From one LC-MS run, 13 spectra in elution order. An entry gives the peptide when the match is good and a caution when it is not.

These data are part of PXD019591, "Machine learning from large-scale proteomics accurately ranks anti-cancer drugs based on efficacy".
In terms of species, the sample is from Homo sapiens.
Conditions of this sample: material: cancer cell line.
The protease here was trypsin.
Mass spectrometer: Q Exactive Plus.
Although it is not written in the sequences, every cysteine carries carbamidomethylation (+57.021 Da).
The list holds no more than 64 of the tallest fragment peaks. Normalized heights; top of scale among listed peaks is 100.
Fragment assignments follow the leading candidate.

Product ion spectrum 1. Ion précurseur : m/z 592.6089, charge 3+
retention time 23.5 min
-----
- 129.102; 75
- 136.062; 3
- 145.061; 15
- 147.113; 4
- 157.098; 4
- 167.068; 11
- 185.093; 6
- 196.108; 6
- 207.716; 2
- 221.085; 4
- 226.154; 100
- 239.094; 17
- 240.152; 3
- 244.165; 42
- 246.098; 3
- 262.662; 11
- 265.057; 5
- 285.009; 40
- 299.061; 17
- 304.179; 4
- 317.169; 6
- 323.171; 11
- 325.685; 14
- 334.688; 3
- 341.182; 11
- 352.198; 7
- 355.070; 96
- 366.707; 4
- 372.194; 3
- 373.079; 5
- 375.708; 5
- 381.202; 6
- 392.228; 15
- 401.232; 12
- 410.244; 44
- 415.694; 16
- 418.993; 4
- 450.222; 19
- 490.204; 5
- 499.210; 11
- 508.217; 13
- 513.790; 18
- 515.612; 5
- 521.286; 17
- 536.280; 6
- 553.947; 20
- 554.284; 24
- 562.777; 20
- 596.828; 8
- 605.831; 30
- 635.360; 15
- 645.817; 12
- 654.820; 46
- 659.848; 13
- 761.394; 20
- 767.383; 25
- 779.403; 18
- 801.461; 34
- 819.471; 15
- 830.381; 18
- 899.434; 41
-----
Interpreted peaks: y1 at 147.11; y2 at 244.17; y4 at 508.22; y8^2 at 499.21; b2 at 145.06; b8 at 779.40; y1-H2O at 129.10; y2-H2O at 226.15; y3-H3PO4^2 at 157.10; y4-H3PO4 at 410.24; y4-H2O at 490.20; y4-NH3^2 at 246.10; y8-H3PO4 at 899.43; y8-H3PO4^2 at 450.22; y10-H3PO4^2 at 562.78; y12-H3PO4^2 at 654.82; b4-H2O at 352.20; b6-H2O at 536.28; b7-H2O^2 at 317.17; b8-H2O at 761.39; b8-H2O^2 at 381.20; int. PQP at 323.17
Assignment: GSPKPSPQPS[+79.9663]PKPS[+79.9663]PK
ID confidence: confident

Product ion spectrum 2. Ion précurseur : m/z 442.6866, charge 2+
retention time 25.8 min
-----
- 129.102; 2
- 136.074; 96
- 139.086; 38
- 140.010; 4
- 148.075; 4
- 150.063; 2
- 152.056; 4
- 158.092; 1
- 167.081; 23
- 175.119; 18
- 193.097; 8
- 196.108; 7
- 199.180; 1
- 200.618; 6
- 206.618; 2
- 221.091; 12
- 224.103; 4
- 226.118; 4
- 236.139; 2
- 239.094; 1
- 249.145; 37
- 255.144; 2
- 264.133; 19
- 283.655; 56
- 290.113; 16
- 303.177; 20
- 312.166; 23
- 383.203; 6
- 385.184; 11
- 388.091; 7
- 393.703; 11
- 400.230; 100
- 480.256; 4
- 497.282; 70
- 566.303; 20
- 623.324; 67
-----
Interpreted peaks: y1 at 175.12; y2 at 303.18; y3 at 400.23; y4 at 497.28; y4^2 at 249.15; b2 at 221.09; b3 at 388.09; y1-NH3 at 158.09; y3-NH3 at 383.20; y4-NH3 at 480.26; y5-H3PO4 at 566.30; y5-H3PO4^2 at 283.66; y6-H3PO4 at 623.32; y6-H3PO4^2 at 312.17; b3-H3PO4 at 290.11; a2 at 193.10; int. PQ at 226.12; immonium Y at 136.07
Assignment: YGS[+79.9663]PPQR
ID confidence: confident

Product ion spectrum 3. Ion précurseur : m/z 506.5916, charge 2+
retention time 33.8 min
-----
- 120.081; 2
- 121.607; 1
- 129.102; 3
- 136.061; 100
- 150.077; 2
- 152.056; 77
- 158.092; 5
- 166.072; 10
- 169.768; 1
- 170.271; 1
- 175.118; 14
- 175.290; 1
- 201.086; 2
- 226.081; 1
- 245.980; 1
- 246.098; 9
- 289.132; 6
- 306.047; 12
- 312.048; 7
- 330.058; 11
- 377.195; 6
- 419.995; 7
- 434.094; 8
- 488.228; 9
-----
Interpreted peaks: no ion series assigned
Assignment: no reliable match

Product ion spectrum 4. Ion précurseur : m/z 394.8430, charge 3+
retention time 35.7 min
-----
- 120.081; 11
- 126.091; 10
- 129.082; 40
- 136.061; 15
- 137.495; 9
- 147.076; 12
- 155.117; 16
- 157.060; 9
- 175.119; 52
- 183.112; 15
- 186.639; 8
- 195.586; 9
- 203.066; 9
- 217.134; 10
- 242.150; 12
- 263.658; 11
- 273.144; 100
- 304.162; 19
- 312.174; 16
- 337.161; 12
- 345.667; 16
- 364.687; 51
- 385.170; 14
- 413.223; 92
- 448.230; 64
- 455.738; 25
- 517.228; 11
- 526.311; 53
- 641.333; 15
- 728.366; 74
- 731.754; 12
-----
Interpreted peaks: y1 at 175.12; y2 at 312.17; y3 at 413.22; y4 at 526.31; y4^2 at 263.66; y5 at 641.33; y6 at 728.37; y6^2 at 364.69; y8-H3PO4^2 at 455.74; b2-H2O at 157.06; a2 at 147.08; int. SD at 203.07
Assignment: SSS[+79.9663]LSDLTHR
ID confidence: likely
Alternatives: SS[+79.9663]SLSDLTHR (unlikely); S[+79.9663]SSLSDLTHR (unlikely)

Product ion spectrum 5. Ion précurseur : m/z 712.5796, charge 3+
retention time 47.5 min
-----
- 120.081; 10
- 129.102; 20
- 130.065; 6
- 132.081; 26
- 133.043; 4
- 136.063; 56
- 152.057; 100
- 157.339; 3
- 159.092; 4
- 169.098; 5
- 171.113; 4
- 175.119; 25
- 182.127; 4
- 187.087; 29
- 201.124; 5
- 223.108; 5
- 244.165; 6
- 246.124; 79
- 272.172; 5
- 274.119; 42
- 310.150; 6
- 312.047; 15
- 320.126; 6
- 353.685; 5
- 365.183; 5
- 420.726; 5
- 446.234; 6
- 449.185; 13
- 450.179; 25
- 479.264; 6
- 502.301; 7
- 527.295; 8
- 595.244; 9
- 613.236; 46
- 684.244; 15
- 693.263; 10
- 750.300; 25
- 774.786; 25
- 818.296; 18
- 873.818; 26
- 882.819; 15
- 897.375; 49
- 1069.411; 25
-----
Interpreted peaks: y1 at 175.12; y3 at 450.18; y4 at 613.24; y5 at 750.30; y6 at 897.38; y6^2 at 449.19; y8 at 1069.41; b2 at 274.12; y11-H3PO4^2 at 693.26; y12-H3PO4^2 at 774.79; y13-H3PO4^2 at 818.30; y14-H3PO4^2 at 882.82; a2 at 246.12; int. GDF at 320.13; immonium F at 120.08; immonium C(cam) at 133.04; immonium W at 159.09
Assignment: SWESYS[+79.9663]SCGDFHYCDR
ID confidence: likely
Alternatives: SWESYSS[+79.9663]CGDFHYCDR (unlikely)

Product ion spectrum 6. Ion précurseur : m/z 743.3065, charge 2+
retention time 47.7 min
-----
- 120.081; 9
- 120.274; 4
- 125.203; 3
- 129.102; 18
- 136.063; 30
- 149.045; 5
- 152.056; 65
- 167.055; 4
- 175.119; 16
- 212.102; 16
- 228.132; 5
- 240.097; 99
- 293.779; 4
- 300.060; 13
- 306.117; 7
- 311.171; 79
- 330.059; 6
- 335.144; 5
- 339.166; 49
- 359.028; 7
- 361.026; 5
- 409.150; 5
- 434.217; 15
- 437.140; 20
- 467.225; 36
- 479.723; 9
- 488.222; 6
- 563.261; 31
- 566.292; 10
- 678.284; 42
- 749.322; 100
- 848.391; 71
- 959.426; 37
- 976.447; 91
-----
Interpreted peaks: no ion series assigned
Assignment: unidentified

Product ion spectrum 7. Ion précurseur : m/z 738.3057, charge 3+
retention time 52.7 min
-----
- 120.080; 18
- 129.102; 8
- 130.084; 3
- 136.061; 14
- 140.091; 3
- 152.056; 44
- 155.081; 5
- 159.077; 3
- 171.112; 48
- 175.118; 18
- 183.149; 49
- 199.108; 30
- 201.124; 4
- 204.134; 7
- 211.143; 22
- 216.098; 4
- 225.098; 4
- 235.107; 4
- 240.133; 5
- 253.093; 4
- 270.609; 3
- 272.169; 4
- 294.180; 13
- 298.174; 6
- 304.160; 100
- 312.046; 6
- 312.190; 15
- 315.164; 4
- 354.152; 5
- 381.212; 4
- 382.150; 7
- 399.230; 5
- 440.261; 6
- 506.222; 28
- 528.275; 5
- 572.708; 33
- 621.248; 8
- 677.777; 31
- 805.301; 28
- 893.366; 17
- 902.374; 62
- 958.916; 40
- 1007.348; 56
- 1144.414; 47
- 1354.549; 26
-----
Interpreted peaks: y1 at 175.12; y2 at 304.16; y4 at 506.22; y5 at 621.25; b2 at 199.11; b3 at 312.19; b4 at 399.23; y7-H3PO4 at 805.30; y9-H3PO4 at 1007.35; y10-H3PO4 at 1144.41; y10-H3PO4^2 at 572.71; y12-H3PO4 at 1354.55; y12-H3PO4^2 at 677.78; y16-H3PO4^2 at 902.37; y17-H3PO4^2 at 958.92; b3-H2O at 294.18; b4-H2O at 381.21; b5-H2O at 528.28; a2 at 171.11; int. PL-CO at 183.15; int. LS at 201.12; int. PL at 211.14; int. TN at 216.10; int. HS at 225.10; int. SF at 235.11; int. PLS at 298.17; immonium F at 120.08
Assignment: TPLSFTNPLHSDDS[+79.9663]DSDER
ID confidence: probable
Alternatives: TPLSFTNPLHS[+79.9663]DDSDSDER (unlikely)

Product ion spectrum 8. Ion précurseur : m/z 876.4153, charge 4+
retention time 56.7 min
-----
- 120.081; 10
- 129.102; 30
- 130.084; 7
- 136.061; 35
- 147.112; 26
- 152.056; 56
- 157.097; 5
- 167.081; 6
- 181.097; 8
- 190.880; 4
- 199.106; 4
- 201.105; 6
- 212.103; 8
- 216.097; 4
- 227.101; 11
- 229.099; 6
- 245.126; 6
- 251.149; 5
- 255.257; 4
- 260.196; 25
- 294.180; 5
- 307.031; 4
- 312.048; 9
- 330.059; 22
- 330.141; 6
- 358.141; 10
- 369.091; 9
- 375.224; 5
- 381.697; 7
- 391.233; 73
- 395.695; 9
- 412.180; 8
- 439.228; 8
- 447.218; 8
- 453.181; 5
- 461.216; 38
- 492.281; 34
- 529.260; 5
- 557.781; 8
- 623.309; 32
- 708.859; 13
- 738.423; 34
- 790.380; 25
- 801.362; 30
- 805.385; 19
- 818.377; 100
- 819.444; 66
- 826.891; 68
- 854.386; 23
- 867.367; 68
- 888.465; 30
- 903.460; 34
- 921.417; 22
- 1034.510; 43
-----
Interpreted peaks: y1 at 147.11; y2 at 294.18; y3 at 391.23; y4 at 492.28; y7 at 819.44; y14^2 at 801.36; b2 at 229.10; b3 at 358.14; b8 at 921.42; b8^2 at 461.22; b9 at 1034.51; b11^2 at 623.31; y1-H2O at 129.10; y1-NH3 at 130.08; y8-H3PO4 at 888.47; y13-H3PO4^2 at 708.86; a2 at 201.11; int. NSQ at 330.14; int. PEAN at 412.18; int. PNLN at 439.23; int. PSSEK at 529.26; immonium F at 120.08
Assignment: MPEANQLHLPNLNSQVDSPSSEKS[+79.9663]PVMTPFK
ID confidence: probable

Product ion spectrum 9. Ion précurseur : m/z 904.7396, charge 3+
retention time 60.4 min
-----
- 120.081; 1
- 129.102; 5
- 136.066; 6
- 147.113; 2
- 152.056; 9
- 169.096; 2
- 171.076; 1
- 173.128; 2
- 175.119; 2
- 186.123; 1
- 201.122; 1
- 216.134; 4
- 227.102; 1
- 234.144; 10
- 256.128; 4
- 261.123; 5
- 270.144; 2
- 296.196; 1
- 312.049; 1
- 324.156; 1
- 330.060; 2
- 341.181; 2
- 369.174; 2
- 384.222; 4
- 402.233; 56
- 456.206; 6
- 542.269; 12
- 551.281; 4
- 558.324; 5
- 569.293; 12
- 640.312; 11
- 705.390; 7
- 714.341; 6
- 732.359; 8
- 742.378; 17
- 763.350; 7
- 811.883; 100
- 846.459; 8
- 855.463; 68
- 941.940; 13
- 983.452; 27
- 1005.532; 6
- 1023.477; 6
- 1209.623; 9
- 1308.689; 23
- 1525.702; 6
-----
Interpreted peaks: y1 at 175.12; y4 at 542.27; y9 at 983.45; y14 at 1525.70; y14^2 at 763.35; y15^2 at 811.88; y17^2 at 941.94; y18^2 at 1023.48; b2 at 201.12; b3-H3PO4 at 270.14; b5-H3PO4 at 456.21; b6-H3PO4 at 569.29; b7-H3PO4 at 732.36; a2 at 173.13; int. PA at 169.10; int. GK at 186.12; int. PE at 227.10; int. YP at 261.12; int. PPE at 324.16; int. PPEMGK at 640.31; immonium F at 120.08
Assignment: SLS[+79.9663]EGLYPYPPEMGKPATGDFGYR
ID confidence: likely
Alternatives: S[+79.9663]LSEGLYPYPPEMGKPATGDFGYR (unlikely)

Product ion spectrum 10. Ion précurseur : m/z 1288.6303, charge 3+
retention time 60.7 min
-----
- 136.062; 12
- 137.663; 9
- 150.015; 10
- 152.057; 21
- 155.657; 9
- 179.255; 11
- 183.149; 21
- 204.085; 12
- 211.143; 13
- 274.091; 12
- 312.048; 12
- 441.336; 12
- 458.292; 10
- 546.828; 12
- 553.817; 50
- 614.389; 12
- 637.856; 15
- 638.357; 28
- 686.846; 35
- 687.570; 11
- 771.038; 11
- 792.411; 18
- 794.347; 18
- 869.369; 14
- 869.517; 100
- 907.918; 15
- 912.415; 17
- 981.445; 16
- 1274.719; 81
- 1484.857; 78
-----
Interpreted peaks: y4 at 458.29; y5 at 614.39; y8 at 869.52; y13^2 at 686.85; b9 at 912.42; y11-H3PO4^2 at 553.82; y13-H3PO4 at 1274.72; y13-H3PO4^2 at 637.86; y15-H3PO4 at 1484.86; b10-H3PO4 at 981.45; int. PL-CO at 183.15; int. PL at 211.14
Assignment: GSNPLDGRDS[+79.9663]PSAGGPVGQLEPIPIPAPAS[+79.9663]PGTRPTLK
ID confidence: possible
Alternatives: GSNPLDGRDSPS[+79.9663]AGGPVGQLEPIPIPAPAS[+79.9663]PGTRPTLK (unlikely); GS[+79.9663]NPLDGRDSPSAGGPVGQLEPIPIPAPAS[+79.9663]PGTRPTLK (unlikely)

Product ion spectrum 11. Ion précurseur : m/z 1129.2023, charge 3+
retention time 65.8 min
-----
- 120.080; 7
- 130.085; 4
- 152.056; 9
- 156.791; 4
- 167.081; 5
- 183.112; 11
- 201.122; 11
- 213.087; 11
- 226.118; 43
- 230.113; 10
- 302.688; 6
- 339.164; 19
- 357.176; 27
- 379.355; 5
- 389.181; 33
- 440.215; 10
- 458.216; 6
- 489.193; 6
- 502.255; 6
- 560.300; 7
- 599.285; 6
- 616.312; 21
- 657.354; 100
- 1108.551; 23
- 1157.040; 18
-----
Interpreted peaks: y5 at 560.30; y6 at 657.35; y20^2 at 1157.04; b3 at 357.18; b4 at 458.22; y1-NH3 at 130.09; b3-H2O at 339.16; b4-H2O at 440.22; a2 at 201.12; int. PQ at 226.12; int. QT at 230.11; int. PQY at 389.18; int. PFDE at 489.19; immonium F at 120.08
Assignment: EVQTPQYLNPFDEPEAFVTIKDS[+79.9663]PPQSTK
ID confidence: possible
Alternatives: EVQTPQYLNPFDEPEAFVT[+79.9663]IKDSPPQSTK (unlikely)

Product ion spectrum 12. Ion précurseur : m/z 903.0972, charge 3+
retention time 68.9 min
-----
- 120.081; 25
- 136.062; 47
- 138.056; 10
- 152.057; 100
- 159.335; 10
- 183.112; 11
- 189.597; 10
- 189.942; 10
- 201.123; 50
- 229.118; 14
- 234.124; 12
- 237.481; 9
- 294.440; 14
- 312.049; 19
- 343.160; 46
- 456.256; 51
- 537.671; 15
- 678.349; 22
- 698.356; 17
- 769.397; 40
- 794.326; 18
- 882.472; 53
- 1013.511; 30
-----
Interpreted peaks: y4 at 456.26; y6 at 698.36; y7 at 769.40; y8 at 882.47; y9 at 1013.51; b2 at 229.12; b3 at 343.16; a2 at 201.12; immonium F at 120.08
Assignment: DLNFLEDNPS[+79.9663]LKDIMLANQPSPR
ID confidence: probable

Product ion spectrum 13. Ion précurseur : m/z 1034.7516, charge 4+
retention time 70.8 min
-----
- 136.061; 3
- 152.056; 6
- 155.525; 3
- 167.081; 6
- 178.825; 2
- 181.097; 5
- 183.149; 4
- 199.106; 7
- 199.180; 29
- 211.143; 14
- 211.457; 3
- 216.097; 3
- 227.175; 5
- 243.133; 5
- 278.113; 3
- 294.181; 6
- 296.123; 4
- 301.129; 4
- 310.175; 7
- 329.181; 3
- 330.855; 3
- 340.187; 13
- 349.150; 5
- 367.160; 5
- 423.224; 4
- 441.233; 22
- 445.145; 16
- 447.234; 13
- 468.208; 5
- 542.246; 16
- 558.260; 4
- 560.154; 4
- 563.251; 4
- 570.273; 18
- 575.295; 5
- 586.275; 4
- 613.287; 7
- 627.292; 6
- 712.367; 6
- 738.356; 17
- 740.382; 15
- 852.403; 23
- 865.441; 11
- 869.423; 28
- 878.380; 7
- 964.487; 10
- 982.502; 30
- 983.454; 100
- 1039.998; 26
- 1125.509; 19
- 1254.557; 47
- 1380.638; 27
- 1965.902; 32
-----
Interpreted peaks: no ion series assigned
Assignment: no reliable match